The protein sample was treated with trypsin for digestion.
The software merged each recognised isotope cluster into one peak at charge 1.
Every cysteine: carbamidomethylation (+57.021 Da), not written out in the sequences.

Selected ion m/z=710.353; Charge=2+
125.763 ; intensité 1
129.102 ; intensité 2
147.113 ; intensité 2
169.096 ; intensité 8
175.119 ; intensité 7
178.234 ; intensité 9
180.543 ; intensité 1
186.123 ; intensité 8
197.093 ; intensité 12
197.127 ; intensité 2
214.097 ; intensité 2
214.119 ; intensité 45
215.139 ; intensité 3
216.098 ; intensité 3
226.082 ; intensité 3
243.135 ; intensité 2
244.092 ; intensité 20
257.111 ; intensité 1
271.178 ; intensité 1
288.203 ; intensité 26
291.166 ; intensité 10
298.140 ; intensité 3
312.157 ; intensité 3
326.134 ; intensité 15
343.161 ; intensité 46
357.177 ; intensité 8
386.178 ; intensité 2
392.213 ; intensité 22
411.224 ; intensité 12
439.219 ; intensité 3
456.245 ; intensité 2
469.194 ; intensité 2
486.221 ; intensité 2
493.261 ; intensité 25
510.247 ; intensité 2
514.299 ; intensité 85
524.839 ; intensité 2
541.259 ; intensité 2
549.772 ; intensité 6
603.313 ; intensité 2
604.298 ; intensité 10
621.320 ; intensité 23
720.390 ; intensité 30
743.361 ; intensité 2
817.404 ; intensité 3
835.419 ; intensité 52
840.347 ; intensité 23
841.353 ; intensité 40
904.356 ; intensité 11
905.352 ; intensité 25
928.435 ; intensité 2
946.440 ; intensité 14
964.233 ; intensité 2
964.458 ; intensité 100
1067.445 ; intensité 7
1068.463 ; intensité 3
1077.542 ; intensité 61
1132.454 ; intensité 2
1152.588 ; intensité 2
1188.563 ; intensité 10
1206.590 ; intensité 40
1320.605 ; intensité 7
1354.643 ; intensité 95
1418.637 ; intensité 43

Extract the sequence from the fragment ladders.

With a charge of 2+, the precursor at m/z 710.353 amounts to 1418.691 Da as a neutral molecule.

Series: y; read from: C-terminus; start: water plus a proton (19.018):
y1 147.113: +128.095 = K
y3 291.166: +144.053 = maybe G + S; order not shown
y4 392.213: +101.047 = T
y5 493.261: +101.048 = T
y6 621.320: +128.059 = Q
y7 720.390: +99.070 = V
y8 835.419: +115.029 = D
y9 964.458: +129.039 = E
y10 1077.542: +113.084 = L/I
y11 1206.590: +129.048 = E
How far from the last y ion to MH+? 213.11 = maybe G + R, or N + V; order not shown

From the N-terminus, the b series, with one proton (1.007) as its origin:
b2 214.119: +213.112 = maybe G + R, or N + V; order not shown
b3 343.161: +129.042 = E
b4 456.245: +113.084 = L/I

So far the sequence reads <213.112>ELEDVQTT<144.053>K, with masses in place of the unread parts. Leu and Ile weigh the same, so both are written L.

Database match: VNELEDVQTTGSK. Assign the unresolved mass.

VN weighs 213.111, for the gap of 213.112.
GS weighs 144.053, for the gap of 144.053.
Whole peptide: calculated 1418.689 Da, measured 1418.691.

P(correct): 0.99
Peak annotations:
  129.102 y1-H2O
  147.113 y1
  186.123 a2
  197.093 b2-NH3
  214.119 b2
  215.139 EL-CO internal
  216.098 NE-CO internal
  226.082 NE-H2O internal
  243.135 EL internal
  244.092 NE internal
  291.166 y3
  326.134 b3-NH3
  343.161 b3
  357.177 NEL internal
  392.213 y4
  439.219 b4-NH3
  456.245 b4
  486.221 NELE internal
  493.261 y5
  603.313 y6-H2O
  604.298 y6-NH3
  621.320 y6
  720.390 y7
  817.404 y8-H2O
  835.419 y8
  946.440 y9-H2O
  964.458 y9
  1077.542 y10
  1188.563 y11-H2O
  1206.590 y11